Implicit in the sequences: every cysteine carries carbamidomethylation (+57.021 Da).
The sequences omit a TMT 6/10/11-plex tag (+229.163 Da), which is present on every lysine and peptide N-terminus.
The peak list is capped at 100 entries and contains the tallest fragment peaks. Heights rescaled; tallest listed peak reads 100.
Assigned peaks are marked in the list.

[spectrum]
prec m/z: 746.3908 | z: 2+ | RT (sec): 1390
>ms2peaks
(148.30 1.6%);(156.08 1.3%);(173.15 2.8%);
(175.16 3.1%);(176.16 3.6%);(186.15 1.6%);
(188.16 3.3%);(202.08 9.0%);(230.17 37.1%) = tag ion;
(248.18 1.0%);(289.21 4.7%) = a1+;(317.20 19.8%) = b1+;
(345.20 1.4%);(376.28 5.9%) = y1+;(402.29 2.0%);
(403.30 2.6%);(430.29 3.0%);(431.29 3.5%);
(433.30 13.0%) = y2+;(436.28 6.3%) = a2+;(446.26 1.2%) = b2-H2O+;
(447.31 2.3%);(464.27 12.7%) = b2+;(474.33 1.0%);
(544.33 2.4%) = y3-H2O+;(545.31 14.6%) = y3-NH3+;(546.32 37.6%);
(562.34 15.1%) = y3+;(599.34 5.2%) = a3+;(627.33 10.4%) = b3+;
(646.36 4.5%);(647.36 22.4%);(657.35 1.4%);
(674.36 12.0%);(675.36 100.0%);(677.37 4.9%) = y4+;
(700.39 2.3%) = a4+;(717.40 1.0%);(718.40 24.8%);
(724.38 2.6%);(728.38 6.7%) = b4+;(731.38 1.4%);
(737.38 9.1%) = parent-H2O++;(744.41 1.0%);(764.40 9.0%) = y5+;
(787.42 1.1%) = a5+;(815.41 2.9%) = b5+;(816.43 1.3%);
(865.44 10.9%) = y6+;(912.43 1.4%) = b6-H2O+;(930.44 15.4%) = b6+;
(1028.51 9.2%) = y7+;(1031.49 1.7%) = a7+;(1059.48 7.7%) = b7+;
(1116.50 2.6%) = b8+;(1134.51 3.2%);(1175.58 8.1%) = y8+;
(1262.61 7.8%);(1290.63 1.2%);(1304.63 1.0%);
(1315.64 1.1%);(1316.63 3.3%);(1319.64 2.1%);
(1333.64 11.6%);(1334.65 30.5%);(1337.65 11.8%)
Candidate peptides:
  SFYTSDEGK 99%
PTMs: only the fixed ones | Calculated mass: 1490.7659 Da | Error: +0.8 ppm | Explained intensity: 43% | Cleavages seen: 8 of 8 | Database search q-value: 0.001 | From protein: Crp/Fnr family transcriptional regulator (EU348_03310, A0A411DIR4) | Position in protein: 55-63 | Residues the ladder does not order: none

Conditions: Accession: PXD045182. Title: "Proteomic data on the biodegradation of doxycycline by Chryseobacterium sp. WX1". Species sampled: Chryseobacterium sp. P567. Conditions of this sample: strain: WX1; material: cells; time: 24 h; medium: doxycycline degradation medium. enzyme=trypsin. Spectra were acquired by HCD fragmentation; the instrument was Orbitrap Exploris 480.